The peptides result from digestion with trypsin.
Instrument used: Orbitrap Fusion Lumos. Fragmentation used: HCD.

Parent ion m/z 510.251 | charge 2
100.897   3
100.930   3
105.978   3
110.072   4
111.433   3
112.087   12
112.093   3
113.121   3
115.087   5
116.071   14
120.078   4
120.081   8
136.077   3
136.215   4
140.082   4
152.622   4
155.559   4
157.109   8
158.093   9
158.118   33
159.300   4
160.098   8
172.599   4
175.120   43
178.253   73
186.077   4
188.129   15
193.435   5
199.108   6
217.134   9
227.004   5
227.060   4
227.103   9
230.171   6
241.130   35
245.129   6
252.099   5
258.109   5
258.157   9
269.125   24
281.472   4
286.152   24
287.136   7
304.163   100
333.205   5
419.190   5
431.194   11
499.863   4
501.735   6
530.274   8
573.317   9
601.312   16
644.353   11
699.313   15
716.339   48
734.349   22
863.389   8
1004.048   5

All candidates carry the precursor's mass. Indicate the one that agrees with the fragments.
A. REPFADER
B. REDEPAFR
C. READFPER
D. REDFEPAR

The answer is REPFADER, option A. Compare the matched b and y ions: 9 for A, 4 for B, 6 for C and 4 for D.

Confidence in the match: very high
Identified fragments: 112.087 is imm R-NH3, 120.081 is imm F, 157.109 is y1-H2O, 158.093 is y1-NH3, 175.120 is y1, 199.108 is int(EP-CO), 217.134 is int(PF-CO), 227.103 is int(EP), 245.129 is int(PF), 258.157 is a2, 269.125 is b2-NH3, 286.152 is b2, 287.136 is y2-NH3, 304.163 is y2, 419.190 is y3, 431.194 is int(PFAD), 501.735 is precursor-NH3^2+, 530.274 is b4, 573.317 is a5, 601.312 is b5, 699.313 is b6-NH3, 716.339 is b6, 734.349 is y6, 863.389 is y7